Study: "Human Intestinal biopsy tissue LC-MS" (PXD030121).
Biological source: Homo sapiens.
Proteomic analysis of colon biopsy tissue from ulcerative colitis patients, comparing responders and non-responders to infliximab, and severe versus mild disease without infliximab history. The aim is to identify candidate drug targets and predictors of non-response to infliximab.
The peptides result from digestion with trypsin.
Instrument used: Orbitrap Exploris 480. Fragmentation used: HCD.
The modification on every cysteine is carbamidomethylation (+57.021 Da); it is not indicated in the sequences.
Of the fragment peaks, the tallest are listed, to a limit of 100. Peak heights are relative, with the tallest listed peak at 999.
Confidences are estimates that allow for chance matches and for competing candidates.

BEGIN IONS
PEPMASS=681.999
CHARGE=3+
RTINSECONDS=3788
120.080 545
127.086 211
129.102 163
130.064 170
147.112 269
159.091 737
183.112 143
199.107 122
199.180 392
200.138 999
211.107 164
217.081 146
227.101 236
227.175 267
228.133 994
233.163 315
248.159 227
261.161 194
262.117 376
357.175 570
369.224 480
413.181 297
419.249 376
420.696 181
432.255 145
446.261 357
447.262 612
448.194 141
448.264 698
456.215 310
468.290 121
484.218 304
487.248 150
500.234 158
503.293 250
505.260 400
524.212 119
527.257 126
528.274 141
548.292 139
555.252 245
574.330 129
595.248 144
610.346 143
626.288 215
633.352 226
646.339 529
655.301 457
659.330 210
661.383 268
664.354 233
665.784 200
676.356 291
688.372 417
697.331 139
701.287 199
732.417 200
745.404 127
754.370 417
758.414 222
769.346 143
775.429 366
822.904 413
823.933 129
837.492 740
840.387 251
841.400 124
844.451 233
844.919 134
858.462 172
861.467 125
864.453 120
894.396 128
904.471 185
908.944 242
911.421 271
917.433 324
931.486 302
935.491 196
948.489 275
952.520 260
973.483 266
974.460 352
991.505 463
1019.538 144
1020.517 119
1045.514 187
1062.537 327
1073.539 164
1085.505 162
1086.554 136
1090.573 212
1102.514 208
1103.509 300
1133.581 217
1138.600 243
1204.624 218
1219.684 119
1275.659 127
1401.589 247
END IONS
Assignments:
  147.112 y1
  248.159 y2
  505.260 y4
  676.356 y5
  775.429 y6
  904.471 y7
  991.505 y8
  1062.537 y9
  1133.581 y10
  1204.624 y11
  1275.659 y12
  908.944 y16++
  228.133 b2
  357.175 b3
  769.346 b6
  840.387 b7
  911.421 b8
  129.102 y1-H2O
  487.248 y4-H2O
  659.330 y5-NH3
  758.414 y6-NH3
  973.483 y8-H2O
  974.460 y8-NH3
  1045.514 y9-NH3
  211.107 b2-NH3
  894.396 b8-NH3
  200.138 a2
  413.181 int PEW
  484.218 int PEWA
  528.274 int VK[Carbamyl]EQ
  555.252 int PEWAA
  626.288 int PEWAAA
  159.091 imm W
Possible identities:
#1 NLEPEWAAAASEVK[Carbamyl]EQTK (prob. 0.90)
Modified residues: carbamylation on K14
Intensity explained: 38%
Backbone bonds with an ion: 13 of 17
Source protein: Protein disulfide-isomerase A6 (PDIA6, Q15084)
Taxon: Homo sapiens
Precursor neutral mass: 2042.975 Da
Order not shown by the fragments: N1-L2, P4-W6, E15-Q16